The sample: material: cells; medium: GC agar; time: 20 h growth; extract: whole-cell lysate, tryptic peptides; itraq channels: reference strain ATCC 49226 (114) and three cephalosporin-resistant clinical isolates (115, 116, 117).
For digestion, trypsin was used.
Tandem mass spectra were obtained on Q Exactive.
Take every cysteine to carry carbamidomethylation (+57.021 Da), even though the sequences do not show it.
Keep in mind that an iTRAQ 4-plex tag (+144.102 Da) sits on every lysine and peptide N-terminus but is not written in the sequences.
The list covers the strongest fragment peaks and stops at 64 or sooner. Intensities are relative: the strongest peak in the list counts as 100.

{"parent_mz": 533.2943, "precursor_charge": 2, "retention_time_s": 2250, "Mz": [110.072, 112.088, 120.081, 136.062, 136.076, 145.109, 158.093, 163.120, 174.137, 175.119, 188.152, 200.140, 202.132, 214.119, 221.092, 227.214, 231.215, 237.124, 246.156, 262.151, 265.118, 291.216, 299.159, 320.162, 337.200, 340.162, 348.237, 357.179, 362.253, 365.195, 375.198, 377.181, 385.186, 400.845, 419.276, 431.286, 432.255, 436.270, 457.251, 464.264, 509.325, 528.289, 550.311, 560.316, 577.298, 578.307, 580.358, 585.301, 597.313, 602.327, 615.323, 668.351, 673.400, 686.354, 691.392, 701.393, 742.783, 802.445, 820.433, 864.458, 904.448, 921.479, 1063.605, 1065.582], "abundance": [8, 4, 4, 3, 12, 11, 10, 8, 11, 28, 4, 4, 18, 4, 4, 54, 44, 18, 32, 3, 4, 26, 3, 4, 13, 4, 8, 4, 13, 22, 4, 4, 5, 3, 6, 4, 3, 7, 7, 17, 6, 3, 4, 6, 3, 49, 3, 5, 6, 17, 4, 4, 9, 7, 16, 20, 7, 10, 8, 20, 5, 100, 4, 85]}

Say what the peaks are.
y_1 = 175.119 | y_2 = 246.156 | y_3 = 375.198 | y_5 = 602.327 | y_6 = 701.393 | y_7 = 864.458 | b_1 = 202.132 | b_2 = 365.195 | b_3 = 464.264 | b_4 = 578.307 | b_5 = 691.392 | b_6 = 820.433 | y_1-NH3 = 158.093 | y_5-NH3 = 585.301 | a_1 = 174.137 | a_2 = 337.200 | a_3 = 436.270 | a_4 = 550.311 | precursor = 1065.582 | int. NIE = 357.179 | int. YVN = 377.181 | imm R-NH3 = 112.088 | imm Y = 136.076 | tag ion = 145.109

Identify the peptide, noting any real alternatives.
GYVNIEAR
Confidence: very strong

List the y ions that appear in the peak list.
y1, y2, y3, y5, y6 and y7.

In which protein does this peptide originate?
Uncharacterized protein conserved in bacteria (WHOF_00220C, A0AB74EBU8), residues 241 to 248; the same sequence is also encoded elsewhere (other genes: 2).